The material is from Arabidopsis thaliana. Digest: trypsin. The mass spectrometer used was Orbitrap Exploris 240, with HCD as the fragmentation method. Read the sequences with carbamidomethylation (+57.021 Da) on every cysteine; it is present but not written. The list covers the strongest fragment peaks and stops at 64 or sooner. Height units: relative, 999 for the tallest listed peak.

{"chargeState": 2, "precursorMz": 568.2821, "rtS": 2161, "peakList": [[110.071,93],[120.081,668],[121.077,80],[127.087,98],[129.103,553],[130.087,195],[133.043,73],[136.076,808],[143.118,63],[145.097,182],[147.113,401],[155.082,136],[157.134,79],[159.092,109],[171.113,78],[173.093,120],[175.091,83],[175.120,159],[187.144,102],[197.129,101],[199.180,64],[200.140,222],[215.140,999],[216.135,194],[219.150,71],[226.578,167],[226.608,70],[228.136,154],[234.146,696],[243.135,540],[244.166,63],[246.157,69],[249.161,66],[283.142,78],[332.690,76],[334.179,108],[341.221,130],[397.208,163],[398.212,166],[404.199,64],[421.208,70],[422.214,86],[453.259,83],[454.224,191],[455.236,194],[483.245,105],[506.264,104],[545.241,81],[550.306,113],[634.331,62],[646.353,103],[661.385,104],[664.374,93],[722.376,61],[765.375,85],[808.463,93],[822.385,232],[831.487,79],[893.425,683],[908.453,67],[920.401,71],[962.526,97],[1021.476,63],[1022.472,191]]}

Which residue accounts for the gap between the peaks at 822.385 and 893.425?
Here the gap is 71.040, a match for alanine (A) with its residue mass of 71.037.

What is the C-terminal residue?
Lysine [K].

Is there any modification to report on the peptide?
No.

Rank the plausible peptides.
LEAGMQDMLK (high, 99%)

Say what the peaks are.
147.11	y1
506.26	y4
634.33	y5
765.38	y6
822.39	y7
893.43	y8
1022.47	y9
243.14	b2
129.10	y1-H2O
130.09	y1-NH3
215.14	a2

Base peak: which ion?
m/z 215.140 is a2: the first 2 residues (LE), charge 1+, minus CO.

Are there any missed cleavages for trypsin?
No site was missed.

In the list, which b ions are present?
b2.

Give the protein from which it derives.
Peptidyl-prolyl cis-trans isomerase CYP38, chloroplastic (CYP38, Q9SSA5), residues 180 to 189 (other genes whose proteins hold it: 1).